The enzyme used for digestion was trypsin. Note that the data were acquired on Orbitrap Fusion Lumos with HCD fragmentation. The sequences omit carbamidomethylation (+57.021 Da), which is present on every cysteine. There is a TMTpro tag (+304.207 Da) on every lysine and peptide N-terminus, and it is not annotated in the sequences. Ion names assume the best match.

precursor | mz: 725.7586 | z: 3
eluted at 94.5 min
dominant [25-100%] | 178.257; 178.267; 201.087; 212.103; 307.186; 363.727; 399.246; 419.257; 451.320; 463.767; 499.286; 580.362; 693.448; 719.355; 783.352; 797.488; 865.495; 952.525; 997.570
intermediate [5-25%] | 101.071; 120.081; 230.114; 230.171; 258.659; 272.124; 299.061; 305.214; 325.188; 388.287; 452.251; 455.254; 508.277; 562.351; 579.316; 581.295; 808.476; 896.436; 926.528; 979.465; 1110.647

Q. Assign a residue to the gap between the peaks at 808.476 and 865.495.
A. gap=57.019; residue=glycine (G); residue mass=57.021

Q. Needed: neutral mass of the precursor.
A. 2174.254 Da. Working: subtract the proton mass 1.00728 from the m/z, then multiply by 3.

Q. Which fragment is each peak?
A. 451.32: y1; 419.26: b1; 580.36: y2; 499.29: b2-17; 997.57: b7; 952.53: y6; 865.50: y5; 693.45: y3; 201.09: internal AE; 797.49: b5; 926.53: b6; 508.28: internal PPLAE; 305.21: intact tag; 1110.65: b8; 808.48: y4; 579.32: internal PPLAEA; 562.35: y2-18; 272.12: internal AEA

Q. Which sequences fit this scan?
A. NPPLAEALLSGDLEK
Posterior probability: 0.99

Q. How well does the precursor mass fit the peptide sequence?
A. The calculated m/z comes out at 725.7554, for an error of +4.4 ppm.